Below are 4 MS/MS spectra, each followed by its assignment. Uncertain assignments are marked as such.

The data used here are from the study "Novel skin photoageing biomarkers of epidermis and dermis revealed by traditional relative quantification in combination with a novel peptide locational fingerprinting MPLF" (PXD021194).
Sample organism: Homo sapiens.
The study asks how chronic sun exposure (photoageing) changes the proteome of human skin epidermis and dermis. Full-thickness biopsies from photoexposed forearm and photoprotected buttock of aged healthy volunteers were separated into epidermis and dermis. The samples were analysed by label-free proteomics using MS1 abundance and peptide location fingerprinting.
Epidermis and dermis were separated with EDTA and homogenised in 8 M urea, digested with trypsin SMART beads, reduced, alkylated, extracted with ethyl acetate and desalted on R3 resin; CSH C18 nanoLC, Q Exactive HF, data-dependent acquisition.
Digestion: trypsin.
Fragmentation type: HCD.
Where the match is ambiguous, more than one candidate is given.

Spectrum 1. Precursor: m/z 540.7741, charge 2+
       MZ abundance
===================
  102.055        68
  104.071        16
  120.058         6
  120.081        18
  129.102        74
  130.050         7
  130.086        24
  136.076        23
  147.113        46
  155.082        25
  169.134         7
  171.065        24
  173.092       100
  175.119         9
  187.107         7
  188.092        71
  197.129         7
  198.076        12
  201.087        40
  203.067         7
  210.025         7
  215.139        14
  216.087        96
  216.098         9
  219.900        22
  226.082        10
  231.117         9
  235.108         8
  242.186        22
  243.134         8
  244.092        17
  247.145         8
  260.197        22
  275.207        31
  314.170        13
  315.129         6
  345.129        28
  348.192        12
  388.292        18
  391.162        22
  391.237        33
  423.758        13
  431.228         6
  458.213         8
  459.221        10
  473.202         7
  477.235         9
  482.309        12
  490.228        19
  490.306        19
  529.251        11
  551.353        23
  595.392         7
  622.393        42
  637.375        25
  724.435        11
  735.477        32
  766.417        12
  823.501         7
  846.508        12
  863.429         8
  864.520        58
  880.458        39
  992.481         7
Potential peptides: {"AENEFVMLK": "99%"}
Elemental formula: C48H77N11O15S | Monoisotopic mass: 1079.5321 Da | Precursor error: +1.4 ppm | Explained intensity: 43% | Stretches of unproven order: A1-E2
Ion assignments:
a2: 173.092
y1-H2O: 129.102
E immonium: 102.055
y1: 147.113
b2: 201.087
y7: 880.458
y3: 391.237
y5: 637.375
y1-NH3: 130.086
y2-H2O: 242.186
y2: 260.197
internal NEF: 391.162
y4: 490.306
internal NEFV: 490.228
F immonium: 120.081
y6: 766.417
y7-NH3: 863.429
y8-NH3: 992.481
b3: 315.129

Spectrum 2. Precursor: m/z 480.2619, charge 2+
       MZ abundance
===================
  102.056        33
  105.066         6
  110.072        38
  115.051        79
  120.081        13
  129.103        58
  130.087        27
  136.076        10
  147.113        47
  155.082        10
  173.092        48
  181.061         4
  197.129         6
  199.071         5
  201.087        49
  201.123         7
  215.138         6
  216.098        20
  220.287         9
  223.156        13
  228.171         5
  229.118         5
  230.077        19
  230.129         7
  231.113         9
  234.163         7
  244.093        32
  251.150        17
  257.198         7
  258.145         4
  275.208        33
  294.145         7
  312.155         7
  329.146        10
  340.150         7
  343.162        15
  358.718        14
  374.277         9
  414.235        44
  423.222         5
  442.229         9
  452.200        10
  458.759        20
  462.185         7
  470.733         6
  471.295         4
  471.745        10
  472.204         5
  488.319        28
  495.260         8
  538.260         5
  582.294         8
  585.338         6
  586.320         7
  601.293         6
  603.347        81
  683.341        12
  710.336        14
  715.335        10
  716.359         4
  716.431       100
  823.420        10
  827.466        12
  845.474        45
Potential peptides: {"(+43.01)-AEIDNVKK": "90%"}
Elemental formula: C40H70N12O15 | Monoisotopic mass: 958.5084 Da | Precursor error: +0.9 ppm | Explained intensity: 65% | Stretches of unproven order: none
Ion assignments:
y6: 716.431
y5: 603.347
b1: 115.051
y1-H2O: 129.103
y1: 147.113
y7: 845.474
y7-H2O^2: 414.235
y2: 275.208
E immonium: 102.056
b2: 244.093
y4: 488.319
y1-NH3: 130.087
a2: 216.098
internal DN: 230.077
internal IDN: 343.162
y6^2: 358.718
y7-H2O: 827.466
internal DNV: 329.146
precursor-NH3^2: 471.745
internal IDNV: 442.229
y3: 374.277
y2-H2O: 257.198
y5-NH3: 586.320
internal ID-CO: 201.123
y5-H2O: 585.338
internal VK: 228.171
b4: 472.204
internal ID: 229.118
y4-NH3: 471.295

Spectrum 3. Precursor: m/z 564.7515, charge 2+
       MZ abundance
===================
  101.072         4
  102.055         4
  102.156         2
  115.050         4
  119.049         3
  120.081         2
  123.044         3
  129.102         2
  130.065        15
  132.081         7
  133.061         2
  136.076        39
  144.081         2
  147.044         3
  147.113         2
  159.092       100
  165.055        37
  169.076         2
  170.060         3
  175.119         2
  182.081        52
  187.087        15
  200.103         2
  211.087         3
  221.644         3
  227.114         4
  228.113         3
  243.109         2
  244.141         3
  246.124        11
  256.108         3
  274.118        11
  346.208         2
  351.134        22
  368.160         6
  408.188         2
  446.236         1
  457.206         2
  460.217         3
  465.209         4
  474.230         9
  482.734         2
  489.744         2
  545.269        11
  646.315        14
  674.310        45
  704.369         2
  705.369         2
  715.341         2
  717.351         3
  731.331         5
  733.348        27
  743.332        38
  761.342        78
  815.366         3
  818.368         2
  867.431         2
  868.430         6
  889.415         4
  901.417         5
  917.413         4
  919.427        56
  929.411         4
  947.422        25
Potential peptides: {"SRTEAESWY": "99%"}
Elemental formula: C49H69N13O18 | Monoisotopic mass: 1127.4884 Da | Precursor error: +0.1 ppm | Explained intensity: 74% | Stretches of unproven order: S1-R2, T3-E4
Ion assignments:
W immonium: 159.092
b7: 761.342
a8: 919.427
y1: 182.081
b6: 674.310
Y immonium: 136.076
b7-H2O: 743.332
a7: 733.348
b8: 947.422
a6: 646.315
internal SW-CO: 246.124
internal SW: 274.118
b5: 545.269
b4: 474.230
y2: 368.160
b8-H2O: 929.411
E immonium: 102.055
b8-H2O^2: 465.209
b2-NH3: 227.114
internal SW-H2O: 256.108
b2: 244.141
b4-NH3: 457.206
a4: 446.236

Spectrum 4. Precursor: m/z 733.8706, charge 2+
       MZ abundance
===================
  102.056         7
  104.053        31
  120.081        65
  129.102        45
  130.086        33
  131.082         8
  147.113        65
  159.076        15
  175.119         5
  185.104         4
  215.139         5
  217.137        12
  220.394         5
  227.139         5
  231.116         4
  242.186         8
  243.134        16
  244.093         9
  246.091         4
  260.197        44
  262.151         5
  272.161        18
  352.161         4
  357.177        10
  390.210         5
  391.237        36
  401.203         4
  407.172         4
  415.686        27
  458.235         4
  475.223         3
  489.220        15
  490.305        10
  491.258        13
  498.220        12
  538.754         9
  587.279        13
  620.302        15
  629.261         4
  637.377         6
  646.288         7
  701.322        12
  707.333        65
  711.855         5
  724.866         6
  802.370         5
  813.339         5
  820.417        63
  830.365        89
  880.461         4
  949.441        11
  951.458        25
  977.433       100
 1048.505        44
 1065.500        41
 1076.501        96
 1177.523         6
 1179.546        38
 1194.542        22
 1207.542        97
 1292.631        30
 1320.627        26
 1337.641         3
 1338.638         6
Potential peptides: {"(+27.99)-RTTAENEFVMLK": "35%", "RT(+27.99)TAENEFVMLK": "15%", "RTT(+27.99)AENEFVMLK": "15%"}
Ion assignments for the first candidate:
b8: 977.433
b10: 1207.542
b9: 1076.501
b7: 830.365
F immonium: 120.081
y1: 147.113
y1-H2O: 129.102
y2: 260.197
a9: 1048.505
a10: 1179.546
y3: 391.237
y1-NH3: 130.086
M immonium: 104.053
a11: 1292.631
b7^2: 415.686
b11: 1320.627
b8^2: 489.220
b5: 587.279
b6: 701.322
a8: 949.441
y4: 490.305
b9^2: 538.754
internal EN: 244.093
y2-H2O: 242.186
E immonium: 102.056
y5: 637.377
precursor-H2O^2: 724.866
b7-NH3: 813.339
a7: 802.370
b1: 185.104
internal VM: 231.116
b7-NH3^2: 407.172
y7: 880.461
b4: 458.235